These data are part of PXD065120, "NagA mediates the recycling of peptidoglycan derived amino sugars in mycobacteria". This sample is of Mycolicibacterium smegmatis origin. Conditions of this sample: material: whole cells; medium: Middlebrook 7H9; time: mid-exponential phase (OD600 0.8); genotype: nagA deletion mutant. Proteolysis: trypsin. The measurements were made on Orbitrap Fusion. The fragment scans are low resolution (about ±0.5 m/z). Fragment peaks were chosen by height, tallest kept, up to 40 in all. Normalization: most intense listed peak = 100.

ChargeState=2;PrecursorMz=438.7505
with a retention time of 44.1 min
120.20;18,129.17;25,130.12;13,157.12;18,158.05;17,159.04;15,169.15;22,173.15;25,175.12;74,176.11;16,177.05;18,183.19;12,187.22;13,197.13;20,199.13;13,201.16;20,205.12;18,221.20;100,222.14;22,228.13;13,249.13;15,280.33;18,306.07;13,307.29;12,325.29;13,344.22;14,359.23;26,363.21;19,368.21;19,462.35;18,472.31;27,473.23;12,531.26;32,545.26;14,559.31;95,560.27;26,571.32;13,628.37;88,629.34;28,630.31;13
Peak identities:
  175.12 y1 +R
  363.21 y3 +TS
  462.35 y4 +V
  559.31 y5 +P
  280.33 y5(2+)
  205.12 b2 +FG
  157.12 y1-H2O
  177.05 a2
  560.27 y5 iso1
Peptide: FGIPVTSR (near certain)
Modifications: none; Chemical formula: C40H65N11O11; Mass error: -0.1 ppm; Observed mass: 875.486 Da; Residues the ladder does not order: F1-G2, T6-S7